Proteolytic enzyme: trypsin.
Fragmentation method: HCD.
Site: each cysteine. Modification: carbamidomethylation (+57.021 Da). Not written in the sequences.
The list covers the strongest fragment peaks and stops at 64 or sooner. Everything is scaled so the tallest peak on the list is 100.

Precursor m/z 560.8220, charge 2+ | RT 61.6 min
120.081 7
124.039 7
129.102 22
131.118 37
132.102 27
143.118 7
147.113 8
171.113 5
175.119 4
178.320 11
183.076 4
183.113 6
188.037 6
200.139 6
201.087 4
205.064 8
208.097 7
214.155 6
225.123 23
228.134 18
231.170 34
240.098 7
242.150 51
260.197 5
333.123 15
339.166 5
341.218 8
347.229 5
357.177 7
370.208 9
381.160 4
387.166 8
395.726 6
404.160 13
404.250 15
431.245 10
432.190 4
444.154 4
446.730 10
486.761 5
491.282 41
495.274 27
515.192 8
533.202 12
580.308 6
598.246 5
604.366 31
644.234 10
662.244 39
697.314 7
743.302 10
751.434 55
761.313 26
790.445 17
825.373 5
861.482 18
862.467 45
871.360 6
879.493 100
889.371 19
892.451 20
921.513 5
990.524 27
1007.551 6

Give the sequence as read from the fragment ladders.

The 2+ precursor at m/z 560.8220 corresponds to a neutral mass of 1119.629 Da.

The y ladder begins at 19.018 (water plus a proton) and is read from the C-terminus:
y1 147.113: +128.095 = K
y2 260.197: +113.084 = L/I
y3 347.229: +87.032 = S
y4 404.250: +57.021 = G
y5 491.282: +87.032 = S
y6 604.366: +113.084 = L/I
y7 751.434: +147.068 = F
y8 879.493: +128.059 = Q
y9 1007.551: +128.058 = Q
How far from the last y ion to MH+? 113.09 = L/I

b series, read from the N-terminus, starting from a proton (1.007):
b2 242.150: +241.143 = a mass that would fit L/I + Q
b3 370.208: +128.058 = Q

Assigned peptide LQQFLSGSLK, theoretical mass 1119.629 Da. The masses do not tell L from I, so that choice is not read from the ladders.

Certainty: 0.99
Peak identities: 120.081 imm(F) | 129.102 y1-H2O | 147.113 y1 | 214.155 a2 | 225.123 b2-NH3 | 242.150 b2 | 260.197 y2 | 347.229 y3 | 370.208 b3 | 404.250 y4 | 431.245 y8-H2O^2+ | 491.282 y5 | 495.274 y9-H2O^2+ | 604.366 y6 | 751.434 y7 | 861.482 y8-H2O | 862.467 y8-NH3 | 879.493 y8 | 990.524 y9-NH3 | 1007.551 y9
Another precursor seems to contribute: GM[Oxidation]QAEEVQVI, 2+, precursor 560.27. Ions: 132.102 y1 | 205.064 b2 | 231.170 y2 | 333.123 b3 | 404.160 b4 | 533.202 b5 | 662.244 b6 | 761.313 b7 | 889.371 b8